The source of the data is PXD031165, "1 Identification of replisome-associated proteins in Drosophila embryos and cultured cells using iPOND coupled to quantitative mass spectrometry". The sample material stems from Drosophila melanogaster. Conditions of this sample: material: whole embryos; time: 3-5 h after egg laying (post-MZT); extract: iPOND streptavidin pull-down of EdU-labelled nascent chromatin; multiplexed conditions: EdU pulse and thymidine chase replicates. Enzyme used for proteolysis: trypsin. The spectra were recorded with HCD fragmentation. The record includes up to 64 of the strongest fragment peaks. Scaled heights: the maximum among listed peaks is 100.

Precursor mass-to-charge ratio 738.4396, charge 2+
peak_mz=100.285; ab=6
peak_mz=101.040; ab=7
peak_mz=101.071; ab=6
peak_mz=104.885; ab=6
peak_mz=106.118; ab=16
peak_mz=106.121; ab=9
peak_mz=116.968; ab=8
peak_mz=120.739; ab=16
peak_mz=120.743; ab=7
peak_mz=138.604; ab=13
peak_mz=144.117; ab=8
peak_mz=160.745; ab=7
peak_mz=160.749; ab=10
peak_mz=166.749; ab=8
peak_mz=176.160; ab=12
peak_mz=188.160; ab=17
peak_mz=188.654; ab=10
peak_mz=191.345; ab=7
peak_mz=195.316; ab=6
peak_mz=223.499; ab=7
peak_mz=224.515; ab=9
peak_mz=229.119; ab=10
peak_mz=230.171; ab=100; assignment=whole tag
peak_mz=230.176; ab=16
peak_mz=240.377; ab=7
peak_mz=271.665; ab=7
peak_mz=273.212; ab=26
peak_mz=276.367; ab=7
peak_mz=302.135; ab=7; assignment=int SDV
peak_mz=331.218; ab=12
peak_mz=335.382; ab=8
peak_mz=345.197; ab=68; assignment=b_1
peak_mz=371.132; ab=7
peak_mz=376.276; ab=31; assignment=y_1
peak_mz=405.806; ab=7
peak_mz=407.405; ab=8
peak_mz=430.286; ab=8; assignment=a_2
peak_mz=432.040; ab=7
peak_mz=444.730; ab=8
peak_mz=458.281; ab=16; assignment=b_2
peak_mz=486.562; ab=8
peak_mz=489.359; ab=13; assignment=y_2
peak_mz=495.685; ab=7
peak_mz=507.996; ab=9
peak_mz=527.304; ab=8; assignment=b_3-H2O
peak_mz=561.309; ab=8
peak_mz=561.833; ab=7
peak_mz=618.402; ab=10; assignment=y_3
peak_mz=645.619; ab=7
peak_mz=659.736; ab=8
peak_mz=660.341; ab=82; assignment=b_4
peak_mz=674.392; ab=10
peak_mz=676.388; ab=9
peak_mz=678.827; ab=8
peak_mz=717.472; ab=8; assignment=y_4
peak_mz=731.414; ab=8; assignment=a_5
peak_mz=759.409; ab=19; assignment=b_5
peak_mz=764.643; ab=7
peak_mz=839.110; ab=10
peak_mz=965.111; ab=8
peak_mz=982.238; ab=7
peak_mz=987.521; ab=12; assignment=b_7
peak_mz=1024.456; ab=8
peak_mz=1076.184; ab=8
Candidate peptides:
  (tmt)-DISDVVEIK(tmt) (0.99)
Modifications: a TMT 6/10/11-plex tag on the N-terminus and a TMT 6/10/11-plex tag on K9 | Calculated mass: 1474.8649 Da | Species: Drosophila melanogaster | Precursor neutral mass: 1474.865 Da | Order not fixed by the main ion series: S3-D4